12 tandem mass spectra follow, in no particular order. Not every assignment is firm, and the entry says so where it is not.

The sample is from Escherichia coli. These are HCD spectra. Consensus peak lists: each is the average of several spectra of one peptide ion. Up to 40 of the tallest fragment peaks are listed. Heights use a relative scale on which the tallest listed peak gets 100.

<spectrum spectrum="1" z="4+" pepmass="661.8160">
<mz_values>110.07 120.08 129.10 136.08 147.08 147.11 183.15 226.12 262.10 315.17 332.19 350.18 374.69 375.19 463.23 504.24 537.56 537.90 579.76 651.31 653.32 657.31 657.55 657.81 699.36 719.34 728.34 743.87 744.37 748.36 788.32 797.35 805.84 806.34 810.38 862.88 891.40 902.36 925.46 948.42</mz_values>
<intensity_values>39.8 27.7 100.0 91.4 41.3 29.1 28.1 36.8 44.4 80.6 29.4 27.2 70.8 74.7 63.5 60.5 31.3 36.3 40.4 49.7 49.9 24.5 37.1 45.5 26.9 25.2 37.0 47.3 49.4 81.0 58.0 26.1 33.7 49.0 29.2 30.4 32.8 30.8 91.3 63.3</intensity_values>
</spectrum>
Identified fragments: 147.11 y1 +K | 332.19 y3 +NA | 699.36 y6 +HMV | 350.18 y6++ | 925.46 y8 +PE | 463.23 y8++ | 743.87 y13++ | 788.32 b7 | 902.36 b8 +N | 579.76 b11++ +KGA | 728.34 b14++ +PLS | 129.10 y1-H2O | 315.17 y3-NH3 | 719.34 b14-H2O++ | 657.31 precursor-H2O++++ | 657.55 precursor-NH3++++ | 226.12 int. GAP | 110.07 H immonium | 136.08 Y immonium | 657.81 precursor-NH3++++ isotope | 744.37 y13++ isotope
Match: SEQRDGDNKGAPLSYTPEHMVNAK
How sure: high
Calculated monoisotopic mass: 2643.2347 Da
Residues the ladder does not order: S1-D7, K9-A11, P12-S14, Y15-T16, P17-E18, H19-V21, N22-A23

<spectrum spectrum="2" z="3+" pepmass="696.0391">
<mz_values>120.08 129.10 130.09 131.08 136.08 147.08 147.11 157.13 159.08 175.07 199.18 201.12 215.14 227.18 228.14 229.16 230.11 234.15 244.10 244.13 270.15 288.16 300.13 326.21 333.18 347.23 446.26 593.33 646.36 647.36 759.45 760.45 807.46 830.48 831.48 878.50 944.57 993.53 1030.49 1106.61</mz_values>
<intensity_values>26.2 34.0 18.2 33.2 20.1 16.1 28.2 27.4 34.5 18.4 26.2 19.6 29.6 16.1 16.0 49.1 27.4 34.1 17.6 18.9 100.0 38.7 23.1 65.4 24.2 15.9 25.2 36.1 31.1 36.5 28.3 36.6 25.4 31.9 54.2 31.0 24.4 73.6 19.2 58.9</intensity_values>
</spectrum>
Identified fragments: 147.11 y1 +K | 234.15 y2 +S | 347.23 y3 +L | 647.36 y6 +NN(deam)A | 760.45 y7 +L | 831.48 y8 +A | 944.57 y9 +L | 159.08 b2 +SA | 129.10 y1-H2O | 130.09 y1-NH3 | 201.12 y4-NH3++ | 131.08 a2
Match: SALGTLNEQDLLALNN(deam)ALSK
How sure: low
Competing matches: SALGTLNEQDLLALN(deam)NALSK, very low; SALGTLN(deam)EQDLLALNNALSK, very low
The doubt is over which residue is modified.
Taxon: Escherichia coli

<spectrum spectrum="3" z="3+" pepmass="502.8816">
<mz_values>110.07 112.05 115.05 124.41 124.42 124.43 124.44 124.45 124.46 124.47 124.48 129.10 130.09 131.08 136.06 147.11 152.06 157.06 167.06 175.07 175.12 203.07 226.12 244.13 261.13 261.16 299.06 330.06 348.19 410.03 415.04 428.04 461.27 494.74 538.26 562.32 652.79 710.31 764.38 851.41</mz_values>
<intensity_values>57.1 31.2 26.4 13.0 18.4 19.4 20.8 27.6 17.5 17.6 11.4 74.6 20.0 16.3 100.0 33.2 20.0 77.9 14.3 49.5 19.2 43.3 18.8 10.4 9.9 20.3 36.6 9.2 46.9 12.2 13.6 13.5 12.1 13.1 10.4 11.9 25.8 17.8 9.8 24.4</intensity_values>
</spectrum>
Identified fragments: 147.11 y1 +K | 261.16 y2 +N | 131.08 y2++ | 348.19 y3 +S | 461.27 y4 +I | 562.32 y5 +T | 764.38 y7 +SD | 851.41 y8 +S | 494.74 y9++ +H | 538.26 y10++ +S | 652.79 y12++ +DN | 710.31 y13++ +D | 203.07 b2 +SD | 129.10 y1-H2O | 130.09 y1-NH3 | 244.13 y2-NH3 | 175.07 a2 | 110.07 H immonium
Match: SDDNSHSSDTISNK
How sure: very high
Calculated monoisotopic mass: 1505.6230 Da
Taxon: Escherichia coli
Residues the ladder does not order: D3-N4, S8-D9

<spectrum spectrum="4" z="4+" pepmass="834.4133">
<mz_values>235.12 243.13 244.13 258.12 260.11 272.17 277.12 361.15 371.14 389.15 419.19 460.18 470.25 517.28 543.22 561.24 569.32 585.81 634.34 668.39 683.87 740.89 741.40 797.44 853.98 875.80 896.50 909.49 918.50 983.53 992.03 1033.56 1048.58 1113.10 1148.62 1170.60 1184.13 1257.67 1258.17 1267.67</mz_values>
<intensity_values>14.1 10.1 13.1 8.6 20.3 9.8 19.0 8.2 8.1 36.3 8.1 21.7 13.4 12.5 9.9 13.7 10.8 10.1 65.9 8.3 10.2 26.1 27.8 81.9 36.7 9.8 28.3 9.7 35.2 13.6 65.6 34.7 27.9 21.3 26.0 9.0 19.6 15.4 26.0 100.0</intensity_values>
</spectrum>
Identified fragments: 470.25 y4 | 569.32 y5 +V | 668.39 y6 +V | 797.44 y7 +E | 896.50 y8 +V | 1033.56 y9 +H | 517.28 y9++ | 585.81 y10++ +H | 1267.67 y11 +P | 634.34 y11++ | 683.87 y12++ +V | 740.89 y13++ +N | 853.98 y15++ +IL | 918.50 y16++ +E | 992.03 y17++ +F | 1048.58 y18++ +I | 1113.10 y19++ +E | 1148.62 y20++ +A | 1184.13 y21++ +A | 1257.67 y22++ +F | 389.15 b3 +SDW | 460.18 b4 +A | 561.24 b5 +T | 909.49 y16-H2O++ | 983.53 y17-NH3++ | 371.14 b3-H2O | 543.22 b5-H2O | 361.15 a3 | 235.12 int. PH | 243.13 int. EI | 258.12 int. WA | 277.12 int. Q(deam)F | 419.19 int. Q(deam)FAA | 741.40 y13++ isotope | 1258.17 y22++ isotope
Match: SDWATMQ(deam)FAAEIFEILNVPHHVEVVSAHR
How sure: very high
Calculated monoisotopic mass: 3333.6241 Da
Taxon: Escherichia coli
Residues the ladder does not order: S1-W3, M6-Q7, S26-R29

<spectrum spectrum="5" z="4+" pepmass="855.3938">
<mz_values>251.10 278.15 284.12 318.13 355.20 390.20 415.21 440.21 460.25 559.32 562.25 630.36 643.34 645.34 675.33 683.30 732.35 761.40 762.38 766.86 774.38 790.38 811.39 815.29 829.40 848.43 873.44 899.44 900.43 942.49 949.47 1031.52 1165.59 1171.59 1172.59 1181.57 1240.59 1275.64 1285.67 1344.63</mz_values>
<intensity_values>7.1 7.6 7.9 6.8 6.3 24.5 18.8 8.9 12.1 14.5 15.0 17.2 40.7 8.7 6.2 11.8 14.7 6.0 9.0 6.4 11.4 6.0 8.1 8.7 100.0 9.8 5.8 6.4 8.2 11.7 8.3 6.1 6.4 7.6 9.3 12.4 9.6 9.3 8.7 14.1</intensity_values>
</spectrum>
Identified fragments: 460.25 y4 | 559.32 y5 +V | 630.36 y6 +A | 761.40 y7 +M | 848.43 y8 +S | 645.34 b5 | 1031.52 b9
Match: RYPEVN(deam)ASIDGDDVVYHN(deam)YFDVSMAVSTPR
How sure: high
Calculated monoisotopic mass: 3417.5460 Da
Taxon: Escherichia coli
Residues the ladder does not order: R1-V5, N6-I9, D10-V22, S27-R30

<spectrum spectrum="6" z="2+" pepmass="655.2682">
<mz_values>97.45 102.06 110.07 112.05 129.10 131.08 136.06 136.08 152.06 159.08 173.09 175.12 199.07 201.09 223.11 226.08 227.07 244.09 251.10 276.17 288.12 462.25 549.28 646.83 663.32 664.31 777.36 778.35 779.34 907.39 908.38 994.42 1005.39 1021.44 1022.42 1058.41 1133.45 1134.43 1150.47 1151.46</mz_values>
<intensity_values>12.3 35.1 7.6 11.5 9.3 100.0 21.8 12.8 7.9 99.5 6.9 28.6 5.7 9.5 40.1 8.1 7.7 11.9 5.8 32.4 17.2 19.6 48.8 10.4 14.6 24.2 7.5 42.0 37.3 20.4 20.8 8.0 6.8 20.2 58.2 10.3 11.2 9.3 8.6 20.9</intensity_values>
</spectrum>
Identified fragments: 175.12 y1 +R | 276.17 y2 +T | 462.25 y3 +W | 549.28 y4 +S | 664.31 y5 +N(deam) | 779.34 y6 +N(deam) | 908.38 y7 +E | 1022.42 y8 +N | 1151.46 y9 +E | 159.08 b2 +SA | 288.12 b3 +E | 1005.39 y8-NH3 | 1133.45 y9-H2O | 1134.43 y9-NH3 | 131.08 a2 | 173.09 int. AE-CO | 201.09 int. AE | 226.08 int. EN-H2O | 244.09 int. EN | 102.06 E immonium
Match: SAENEN(deam)N(deam)SWTR
How sure: low
Competing matches: SAEN(deam)ENN(deam)SWTR, very low; SAEN(deam)EN(deam)NSWTR, very low
The doubt is over which residue is modified.
Taxon: Escherichia coli

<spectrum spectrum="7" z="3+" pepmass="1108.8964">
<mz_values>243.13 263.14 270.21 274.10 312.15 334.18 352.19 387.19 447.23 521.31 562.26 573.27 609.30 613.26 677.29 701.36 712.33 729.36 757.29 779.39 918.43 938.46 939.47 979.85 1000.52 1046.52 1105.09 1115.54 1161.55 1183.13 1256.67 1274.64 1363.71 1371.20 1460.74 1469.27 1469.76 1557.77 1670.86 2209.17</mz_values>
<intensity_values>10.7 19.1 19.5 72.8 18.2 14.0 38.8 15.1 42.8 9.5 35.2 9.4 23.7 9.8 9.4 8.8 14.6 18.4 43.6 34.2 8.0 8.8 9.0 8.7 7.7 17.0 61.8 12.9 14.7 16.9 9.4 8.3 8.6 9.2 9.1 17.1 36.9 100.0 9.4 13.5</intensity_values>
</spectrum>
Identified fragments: 447.23 y4 | 562.26 y5 +N(deam) | 677.29 y6 +D | 918.43 y8 +QL | 1046.52 y9 +K | 1161.55 y10 +D | 1274.64 y11 +I | 1557.77 y13 +PW | 779.39 y13++ | 1670.86 y14 +I | 2209.17 y20 | 1105.09 y20++ | 1183.13 y22++ +GV | 1256.67 y23++ +F | 1469.76 y27++ | 274.10 b3 +SGE | 387.19 b4 +L | 243.13 int. EL | 312.15 int. PVD
Match: SGELPVDN(deam)FGVPLAGSLIPWIDKQLDN(deam)GQSR
How sure: very high
Calculated monoisotopic mass: 3323.6674 Da
Taxon: Escherichia coli
Residues the ladder does not order: S1-E3, P5-N8, G10-V11, P12-L17, P19-W20, Q24-L25, G28-R31

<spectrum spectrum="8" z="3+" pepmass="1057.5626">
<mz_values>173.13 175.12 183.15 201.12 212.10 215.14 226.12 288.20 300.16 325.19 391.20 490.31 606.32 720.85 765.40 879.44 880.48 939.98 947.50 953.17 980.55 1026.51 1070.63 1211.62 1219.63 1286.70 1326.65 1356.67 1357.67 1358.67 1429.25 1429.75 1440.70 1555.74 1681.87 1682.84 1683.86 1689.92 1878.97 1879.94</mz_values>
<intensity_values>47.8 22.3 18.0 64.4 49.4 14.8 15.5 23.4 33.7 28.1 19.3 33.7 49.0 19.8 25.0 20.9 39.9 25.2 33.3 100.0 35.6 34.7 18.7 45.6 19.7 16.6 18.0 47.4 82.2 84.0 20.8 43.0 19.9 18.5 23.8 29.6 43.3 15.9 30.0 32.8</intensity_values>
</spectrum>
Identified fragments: 175.12 y1 +R | 288.20 y2 +L | 765.40 y6 | 879.44 y7 +N | 1026.51 y8 +F | 1211.62 y10 +GK | 606.32 y10++ | 1326.65 y11 +N(deam) | 1440.70 y12 +N | 720.85 y12++ | 1555.74 y13 +D | 1878.97 y16 +PLL | 939.98 y16++ | 1429.25 y26++ | 953.17 y26+++ | 201.12 b2 +SI | 490.31 b5-H2O | 173.13 a2 | 300.16 int. AEV | 1429.75 y26++ isotope
Match: SIIPPGTTLLAEVPLLDNN(deam)GKFNGQYELR
How sure: high
Calculated monoisotopic mass: 3169.6659 Da
Taxon: Escherichia coli
Residues the ladder does not order: S1-I2, P4-V13, P14-L16, G20-K21, G24-E27

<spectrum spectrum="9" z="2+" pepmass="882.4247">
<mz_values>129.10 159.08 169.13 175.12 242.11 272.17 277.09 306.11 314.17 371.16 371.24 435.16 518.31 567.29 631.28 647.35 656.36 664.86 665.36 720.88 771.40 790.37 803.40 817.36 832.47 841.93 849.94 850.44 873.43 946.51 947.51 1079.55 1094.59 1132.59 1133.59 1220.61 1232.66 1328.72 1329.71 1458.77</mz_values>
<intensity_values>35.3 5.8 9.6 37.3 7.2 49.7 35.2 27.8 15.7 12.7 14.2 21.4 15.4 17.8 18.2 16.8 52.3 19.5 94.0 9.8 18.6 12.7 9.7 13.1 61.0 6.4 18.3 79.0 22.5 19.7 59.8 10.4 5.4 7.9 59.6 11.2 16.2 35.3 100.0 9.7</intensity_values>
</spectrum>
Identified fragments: 175.12 y1 +R | 272.17 y2 +P | 371.24 y3 +V | 518.31 y4 +F | 647.35 y5 +E | 832.47 y7 +GK | 947.51 y8 +N(deam) | 1133.59 y9 +W | 567.29 y9++ | 1232.66 y10 +V | 1329.71 y11 +P | 665.36 y11++ | 1458.77 y12 +E | 803.40 y13++ +M(ox) | 159.08 b2 +SA | 306.11 b3 +M(ox) | 435.16 b4 +E | 631.28 b6 +PV | 817.36 b7 +W | 656.36 y11-H2O++ | 720.88 y12-H2O++ | 771.40 y13-CH4SO++ | 242.11 b3-CH4SO | 371.16 b4-CH4SO | 850.44 precursor-CH4SO++ | 873.43 precursor-H2O++ | 277.09 int. M(ox)E
Match: SAM(ox)EPVWN(deam)GKEFVPR
How sure: very high
Calculated monoisotopic mass: 1762.8349 Da
Taxon: Escherichia coli
Residues the ladder does not order: S1-A2, G9-K10

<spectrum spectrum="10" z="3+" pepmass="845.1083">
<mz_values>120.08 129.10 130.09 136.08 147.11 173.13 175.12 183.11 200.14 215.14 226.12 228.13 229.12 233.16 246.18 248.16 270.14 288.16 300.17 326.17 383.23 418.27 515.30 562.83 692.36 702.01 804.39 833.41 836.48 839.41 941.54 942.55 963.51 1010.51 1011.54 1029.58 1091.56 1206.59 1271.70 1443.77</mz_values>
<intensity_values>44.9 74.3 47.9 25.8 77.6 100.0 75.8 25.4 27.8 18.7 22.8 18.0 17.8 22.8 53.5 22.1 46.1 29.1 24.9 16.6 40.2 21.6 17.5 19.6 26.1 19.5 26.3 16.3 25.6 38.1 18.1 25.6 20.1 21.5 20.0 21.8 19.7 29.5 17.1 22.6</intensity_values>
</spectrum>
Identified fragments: 175.12 y1 +R | 692.36 y6 | 963.51 y9 +SAL | 1091.56 y10 +Q | 1206.59 y11 +N(deam) | 1010.51 y18++ | 288.16 b3 +SLS | 183.11 b2-H2O | 270.14 b3-H2O | 383.23 b4-H2O | 173.13 a2 | 839.41 precursor-NH3+++
Match: SLSLITQN(deam)NINKN(deam)QSALSTSIER
How sure: very low
Competing matches: SLSLITQNN(deam)INKN(deam)QSALSTSIER, very low; SLSLITQNNIN(deam)KN(deam)QSALSTSIER, very low
The doubt is over which residue is modified.

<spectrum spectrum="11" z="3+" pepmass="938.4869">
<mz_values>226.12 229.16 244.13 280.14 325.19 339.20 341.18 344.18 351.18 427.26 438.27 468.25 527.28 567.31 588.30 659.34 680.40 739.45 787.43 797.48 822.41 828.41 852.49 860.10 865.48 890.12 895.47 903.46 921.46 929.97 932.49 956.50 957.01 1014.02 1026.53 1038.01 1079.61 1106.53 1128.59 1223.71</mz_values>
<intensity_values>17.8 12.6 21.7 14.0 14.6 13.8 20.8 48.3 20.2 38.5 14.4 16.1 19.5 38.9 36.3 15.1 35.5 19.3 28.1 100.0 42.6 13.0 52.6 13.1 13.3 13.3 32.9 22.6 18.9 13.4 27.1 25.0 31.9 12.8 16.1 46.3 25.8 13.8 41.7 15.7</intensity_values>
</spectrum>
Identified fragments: 739.45 y7 | 956.50 y18++ | 1014.02 y19++ +N(deam) | 787.43 b7 | 1038.01 b19++ | 1106.53 b20++ +H | 932.49 precursor-H2O+++ | 957.01 y18++ isotope
Match: RTLTISDN(deam)GVGMTRDEVIDHLGTIAK
How sure: low

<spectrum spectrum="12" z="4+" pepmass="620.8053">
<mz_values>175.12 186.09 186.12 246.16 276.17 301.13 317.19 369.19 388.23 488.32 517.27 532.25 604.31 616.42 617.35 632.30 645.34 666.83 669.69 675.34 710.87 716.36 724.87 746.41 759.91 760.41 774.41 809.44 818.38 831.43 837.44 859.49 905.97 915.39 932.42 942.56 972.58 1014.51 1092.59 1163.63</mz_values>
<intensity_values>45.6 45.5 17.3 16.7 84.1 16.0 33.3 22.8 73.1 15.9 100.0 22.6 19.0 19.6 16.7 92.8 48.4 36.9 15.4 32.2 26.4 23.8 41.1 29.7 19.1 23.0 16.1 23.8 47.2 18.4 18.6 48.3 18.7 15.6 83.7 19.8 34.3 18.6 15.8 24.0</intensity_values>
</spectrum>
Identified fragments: 175.12 y1 +R | 246.16 y2 +A | 317.19 y3 +A | 388.23 y4 +A | 517.27 y5 +E | 632.30 y6 +D | 818.38 y7 +W | 369.19 b3 +RPD | 532.25 b4 +Y | 645.34 b5 +I | 675.34 b10++ | 724.87 b11++ +V | 774.41 b12++ +V | 915.39 y8-H2O | 666.83 b10-NH3++ | 617.35 a5 | 301.13 int. WN
Match: RPDYIKEFWNVVN(deam)WDEAAAR
How sure: high
Competing matches: RPDYIKEFWN(deam)VVNWDEAAAR, very low
The doubt is over which residue is modified.
Calculated monoisotopic mass: 2479.1921 Da
Taxon: Escherichia coli
Residues the ladder does not order: R1-D3, K6-N10